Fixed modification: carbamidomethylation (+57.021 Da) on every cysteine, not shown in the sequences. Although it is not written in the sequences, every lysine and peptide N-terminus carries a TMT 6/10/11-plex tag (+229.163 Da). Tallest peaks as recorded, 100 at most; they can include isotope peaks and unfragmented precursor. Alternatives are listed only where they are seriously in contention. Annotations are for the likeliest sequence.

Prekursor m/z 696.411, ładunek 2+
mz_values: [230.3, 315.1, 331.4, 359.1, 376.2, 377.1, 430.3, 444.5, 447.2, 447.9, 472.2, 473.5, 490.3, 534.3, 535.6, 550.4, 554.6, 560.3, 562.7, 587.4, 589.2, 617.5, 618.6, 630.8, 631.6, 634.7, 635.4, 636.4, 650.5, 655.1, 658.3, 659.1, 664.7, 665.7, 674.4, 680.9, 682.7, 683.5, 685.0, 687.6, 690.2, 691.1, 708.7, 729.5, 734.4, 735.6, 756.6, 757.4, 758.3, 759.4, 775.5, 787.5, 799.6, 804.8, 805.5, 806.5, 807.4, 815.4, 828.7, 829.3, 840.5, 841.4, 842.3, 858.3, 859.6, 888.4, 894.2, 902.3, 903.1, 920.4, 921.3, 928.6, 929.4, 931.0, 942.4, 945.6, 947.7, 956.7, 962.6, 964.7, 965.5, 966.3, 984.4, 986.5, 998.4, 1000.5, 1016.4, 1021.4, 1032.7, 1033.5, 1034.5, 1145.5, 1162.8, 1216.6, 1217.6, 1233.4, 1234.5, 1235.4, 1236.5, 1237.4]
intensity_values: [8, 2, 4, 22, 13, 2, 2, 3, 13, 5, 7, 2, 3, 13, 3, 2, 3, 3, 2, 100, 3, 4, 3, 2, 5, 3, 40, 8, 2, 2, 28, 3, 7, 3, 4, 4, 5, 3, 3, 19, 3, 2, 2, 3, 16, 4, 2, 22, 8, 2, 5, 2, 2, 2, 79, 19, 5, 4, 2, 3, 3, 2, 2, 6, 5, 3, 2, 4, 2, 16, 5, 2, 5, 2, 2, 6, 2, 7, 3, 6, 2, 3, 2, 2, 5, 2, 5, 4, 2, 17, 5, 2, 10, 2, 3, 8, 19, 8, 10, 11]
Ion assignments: 376.2 is y1 | 447.2 is y2 | 534.3 is y3 | 635.4 is y4 | 734.4 is y5 | 805.5 is y6 | 920.4 is y7 | 1033.5 is y8 | 359.1 is b1 | 472.2 is b2 | 587.4 is b3 | 658.3 is b4 | 757.4 is b5 | 858.3 is b6 | 945.6 is b7 | 787.5 is y6-H2O | 840.5 is b6-H2O | 998.4 is b8-H2O | 687.6 is precursor-H2O(2+) | 377.1 is y1 13C | 636.4 is y4 13C | 659.1 is b4 13C | 758.3 is b5 13C | 806.5 is y6 13C | 841.4 is b6-H2O 13C | 921.3 is y7 13C | 1034.5 is y8 13C
Sequences that fit:
- ELDAVTSAK (confidence 99%)
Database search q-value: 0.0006; Source protein: GRIP and coiled-coil domain-containing protein 2 (Gcc2, Q8CHG3); Residues: 837-845; Precursor neutral mass: 1390.807 Da; Order not fixed by the main ion series: none

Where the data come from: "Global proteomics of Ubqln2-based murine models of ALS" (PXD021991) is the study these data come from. Organisms in this study: Homo sapiens and Mus musculus. Sample conditions: material: hippocampus; tmt channels: Ubqln2 knockout and wild type littermates mixed; method: TMT10-plex SPS-MS3, Orbitrap Fusion; fraction: 2. Proteolysis: trypsin. The experiment used CID for fragmentation. Low-resolution MS/MS; allow 0.5 m/z on fragment masses.